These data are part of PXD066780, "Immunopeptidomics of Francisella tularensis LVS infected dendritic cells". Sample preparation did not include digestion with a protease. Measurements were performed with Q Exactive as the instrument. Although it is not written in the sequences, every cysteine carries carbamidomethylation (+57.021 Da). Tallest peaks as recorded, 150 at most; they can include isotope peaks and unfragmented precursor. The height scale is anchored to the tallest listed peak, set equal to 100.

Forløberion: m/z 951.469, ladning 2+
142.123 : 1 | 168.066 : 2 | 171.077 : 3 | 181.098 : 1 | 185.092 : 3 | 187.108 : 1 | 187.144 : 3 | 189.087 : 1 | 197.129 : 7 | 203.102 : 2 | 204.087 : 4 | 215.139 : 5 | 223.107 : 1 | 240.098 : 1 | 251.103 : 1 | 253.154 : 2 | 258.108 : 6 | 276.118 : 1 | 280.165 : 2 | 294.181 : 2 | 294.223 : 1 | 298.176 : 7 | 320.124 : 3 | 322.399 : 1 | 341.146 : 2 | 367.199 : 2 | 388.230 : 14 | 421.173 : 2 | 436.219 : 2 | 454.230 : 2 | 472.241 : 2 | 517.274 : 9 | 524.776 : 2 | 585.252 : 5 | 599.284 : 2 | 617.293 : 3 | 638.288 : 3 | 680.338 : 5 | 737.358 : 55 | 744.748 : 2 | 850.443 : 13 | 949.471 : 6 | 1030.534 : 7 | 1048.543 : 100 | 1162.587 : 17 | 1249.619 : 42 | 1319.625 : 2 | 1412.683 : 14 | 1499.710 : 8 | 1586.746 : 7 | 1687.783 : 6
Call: LTTSSYSNPTIGYENRV
How sure: high, 99%
PTMs: none
Calculated mass: 1900.9167 Da
Share of listed intensity explained: 86%
Bonds covered: 12 of 16
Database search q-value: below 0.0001
Protein's organism: Mus musculus
Observed mass: 1900.923 Da
Stretches of unproven order: L1-T2, P9-T10, N15-V17
Labelled peaks:
| m/z | ion |
|---|---|
| 171.077 | internal TS-H2O |
| 185.092 | internal TT-H2O |
| 187.144 | a2 |
| 189.087 | internal TS |
| 197.129 | b2-H2O |
| 203.102 | internal TT |
| 215.139 | b2 |
| 223.107 | internal SY-CO |
| 251.103 | internal SY |
| 258.108 | internal TSS-H2O |
| 276.118 | internal TSS |
| 298.176 | b3-H2O |
| 388.230 | y3 |
| 472.241 | b5-H2O |
| 517.274 | y4 |
| 524.776 | y9++ |
| 680.338 | y5 |
| 737.358 | y6 |
| 850.443 | y7 |
| 1030.534 | y9-H2O |
| 1048.543 | y9 |
| 1162.587 | y10 |
| 1249.619 | y11 |
| 1412.683 | y12 |
| 1499.710 | y13 |
| 1586.746 | y14 |
| 1687.783 | y15 |